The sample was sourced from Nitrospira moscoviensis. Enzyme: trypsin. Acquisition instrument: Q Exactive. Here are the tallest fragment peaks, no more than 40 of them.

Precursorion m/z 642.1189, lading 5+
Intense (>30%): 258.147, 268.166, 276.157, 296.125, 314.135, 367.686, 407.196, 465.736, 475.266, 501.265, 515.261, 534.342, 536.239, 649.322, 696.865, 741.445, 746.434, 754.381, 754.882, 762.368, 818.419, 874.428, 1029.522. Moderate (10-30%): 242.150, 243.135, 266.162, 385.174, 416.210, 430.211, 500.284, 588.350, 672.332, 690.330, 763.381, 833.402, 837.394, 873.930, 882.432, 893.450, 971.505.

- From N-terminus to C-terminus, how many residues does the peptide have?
  Its length is 27 residues.

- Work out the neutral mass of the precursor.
  Multiplying (m/z − 1.00728) by 5 gives a neutral mass of 3205.558 Da.

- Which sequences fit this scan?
  - HKEGYFPVAPTDTQQDIRTEMILEMEK 99%

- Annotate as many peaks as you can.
  1029.522 [b9], 649.322 [y5], 762.368 [b6], 407.196 [y3], 818.419 [y13^2], 314.135 [internal PTD], 515.261 [b9^2], 696.865 [y11^2], 536.239 [y4], 296.125 [internal PTD-H2O], 258.147 [y2-H2O], 276.157 [y2], 754.882 [y12^2 13C], 268.166 [internal PVA], 874.428 [y14-NH3^2 13C], 754.381 [y12^2], 430.211 [b7^2], 243.135 [internal LE], 882.432 [y14^2], 385.174 [internal APTD], 266.162 [b2], 873.930 [y14-NH3^2], 893.450 [y7], 500.284 [internal IRTE]

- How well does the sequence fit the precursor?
  Using the theoretical m/z of 642.1158, one obtains an error of +4.9 ppm.

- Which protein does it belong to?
  Glutamine synthetase (glnA, A0A0K2G9R8), residues 174 to 200.

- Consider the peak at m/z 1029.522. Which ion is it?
  The peak at m/z 1029.522 comes from b9, that is, the first 9 residues (HKEGYFPVA), charge 1+.